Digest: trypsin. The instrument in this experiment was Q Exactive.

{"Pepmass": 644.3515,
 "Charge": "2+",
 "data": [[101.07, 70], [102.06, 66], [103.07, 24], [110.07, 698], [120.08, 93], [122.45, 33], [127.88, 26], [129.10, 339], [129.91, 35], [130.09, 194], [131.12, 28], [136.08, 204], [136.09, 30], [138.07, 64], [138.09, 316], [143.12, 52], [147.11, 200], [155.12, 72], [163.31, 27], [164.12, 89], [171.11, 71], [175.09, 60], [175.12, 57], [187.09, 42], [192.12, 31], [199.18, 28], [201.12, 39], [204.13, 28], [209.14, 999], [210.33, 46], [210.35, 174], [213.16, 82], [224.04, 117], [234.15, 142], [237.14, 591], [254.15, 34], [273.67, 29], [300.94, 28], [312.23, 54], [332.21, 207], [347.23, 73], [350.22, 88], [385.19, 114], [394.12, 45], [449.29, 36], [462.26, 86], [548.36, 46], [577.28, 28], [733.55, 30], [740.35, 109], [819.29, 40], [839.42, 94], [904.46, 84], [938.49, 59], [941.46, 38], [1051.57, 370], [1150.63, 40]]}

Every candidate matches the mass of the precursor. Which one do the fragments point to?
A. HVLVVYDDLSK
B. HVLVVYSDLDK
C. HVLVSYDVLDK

The peptide is HVLVVYDDLSK (A). The number of matched b and y ions is 15 for A, 11 for B and 8 for C.

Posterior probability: 99%
Fragment ions: {"110.07": "immonium H", "129.10": "y1-H2O", "130.09": "y1-NH3", "136.08": "immonium Y", "147.11": "y1", "201.12": "internal-LS", "209.14": "a2", "213.16": "internal-VL", "234.15": "y2", "237.14": "b2", "312.23": "internal-VLV", "332.21": "b3-H2O", "347.23": "y3", "350.22": "b3", "394.12": "internal-YDD", "449.29": "b4", "462.26": "y4", "548.36": "b5", "577.28": "y5", "740.35": "y6", "839.42": "y7", "938.49": "y8", "941.46": "b8", "1051.57": "y9", "1150.63": "y10"}